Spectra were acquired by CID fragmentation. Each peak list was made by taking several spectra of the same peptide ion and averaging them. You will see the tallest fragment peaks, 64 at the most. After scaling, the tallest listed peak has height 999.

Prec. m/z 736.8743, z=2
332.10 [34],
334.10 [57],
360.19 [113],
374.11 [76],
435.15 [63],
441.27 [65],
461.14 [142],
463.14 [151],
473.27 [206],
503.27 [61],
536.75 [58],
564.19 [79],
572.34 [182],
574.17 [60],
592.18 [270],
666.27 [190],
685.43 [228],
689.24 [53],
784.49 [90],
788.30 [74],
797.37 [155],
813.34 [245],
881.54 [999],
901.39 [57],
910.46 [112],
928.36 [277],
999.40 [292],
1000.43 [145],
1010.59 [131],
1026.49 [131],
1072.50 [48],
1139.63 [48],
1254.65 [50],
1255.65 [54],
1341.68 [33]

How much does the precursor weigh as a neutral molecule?
By the relation M = (m/z − 1.00728) × 2, M is 1471.734 Da.

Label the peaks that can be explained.
m/z 881.54: y8
m/z 592.18: b5
m/z 685.43: y6
m/z 473.27: y4
m/z 572.34: y5
m/z 463.14: b4
m/z 461.14: int SDEE
m/z 1010.59: y9
m/z 360.19: y3
m/z 784.49: y7
m/z 564.19: a5
m/z 374.11: int DEE
m/z 788.30: b7
m/z 441.27: y8^2
m/z 435.15: a4
m/z 574.17: b5-18
m/z 334.10: b3
m/z 901.39: b8
m/z 1255.65: y11+i
m/z 689.24: b6
m/z 1254.65: y11
m/z 1139.63: y10
m/z 332.10: int SDE
m/z 1341.68: y12

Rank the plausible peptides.
MSDEEPVLVIANR, 99%

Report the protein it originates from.
Rubisco accumulation factor 1, chloroplastic (RAF1, B4FR29), residues 392 to 404.